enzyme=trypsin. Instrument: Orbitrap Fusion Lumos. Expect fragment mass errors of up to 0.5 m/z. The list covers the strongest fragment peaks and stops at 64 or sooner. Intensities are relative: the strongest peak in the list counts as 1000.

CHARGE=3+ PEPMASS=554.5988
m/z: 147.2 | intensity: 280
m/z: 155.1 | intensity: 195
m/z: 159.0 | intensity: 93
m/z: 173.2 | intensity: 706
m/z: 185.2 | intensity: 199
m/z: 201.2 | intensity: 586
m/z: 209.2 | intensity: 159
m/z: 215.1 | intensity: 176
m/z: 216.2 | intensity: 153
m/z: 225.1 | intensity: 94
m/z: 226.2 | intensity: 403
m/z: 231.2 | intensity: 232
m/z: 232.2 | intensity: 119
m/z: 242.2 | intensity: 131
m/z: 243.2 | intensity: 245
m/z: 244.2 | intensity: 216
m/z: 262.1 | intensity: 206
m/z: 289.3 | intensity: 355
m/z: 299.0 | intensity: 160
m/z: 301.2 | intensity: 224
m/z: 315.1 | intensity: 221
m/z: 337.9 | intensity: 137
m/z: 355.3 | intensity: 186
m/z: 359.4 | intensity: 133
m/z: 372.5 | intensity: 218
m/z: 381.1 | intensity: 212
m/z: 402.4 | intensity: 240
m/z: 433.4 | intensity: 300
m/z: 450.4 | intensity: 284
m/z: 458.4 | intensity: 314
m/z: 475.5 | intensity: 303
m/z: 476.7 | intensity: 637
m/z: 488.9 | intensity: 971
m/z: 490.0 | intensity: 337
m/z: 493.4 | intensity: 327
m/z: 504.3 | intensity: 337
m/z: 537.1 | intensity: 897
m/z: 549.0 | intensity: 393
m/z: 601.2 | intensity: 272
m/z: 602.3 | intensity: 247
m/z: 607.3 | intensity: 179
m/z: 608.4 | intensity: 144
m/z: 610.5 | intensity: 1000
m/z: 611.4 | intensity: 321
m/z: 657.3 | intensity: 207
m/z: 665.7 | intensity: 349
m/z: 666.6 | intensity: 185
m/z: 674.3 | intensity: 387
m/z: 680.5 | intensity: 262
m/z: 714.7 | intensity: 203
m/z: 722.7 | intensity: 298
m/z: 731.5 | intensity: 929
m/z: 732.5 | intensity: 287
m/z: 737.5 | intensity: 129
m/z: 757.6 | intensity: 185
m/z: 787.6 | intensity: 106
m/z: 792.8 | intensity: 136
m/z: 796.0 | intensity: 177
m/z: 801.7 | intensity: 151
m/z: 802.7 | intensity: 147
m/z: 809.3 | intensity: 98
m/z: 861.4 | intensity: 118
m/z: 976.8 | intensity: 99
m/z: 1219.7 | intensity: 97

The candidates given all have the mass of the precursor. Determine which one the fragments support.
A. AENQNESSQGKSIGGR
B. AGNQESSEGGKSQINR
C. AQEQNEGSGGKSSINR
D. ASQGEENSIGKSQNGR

Option A, AENQNESSQGKSIGGR. b and y ions matched: 14 for A, 7 for B, 8 for C and 5 for D.

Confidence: 99%
Interpreted peaks: 289.3: y3, 402.4: y4, 337.9: y7++, 488.9: y10++, 1219.7: y12, 610.5: y12++, 731.5: y14++, 796.0: y15++, 201.2: b2, 315.1: b3, 215.1: y2-NH3, 657.3: y7-NH3, 173.2: a2, 674.3: y7 or y13++, 549.0: precursor-H2O+++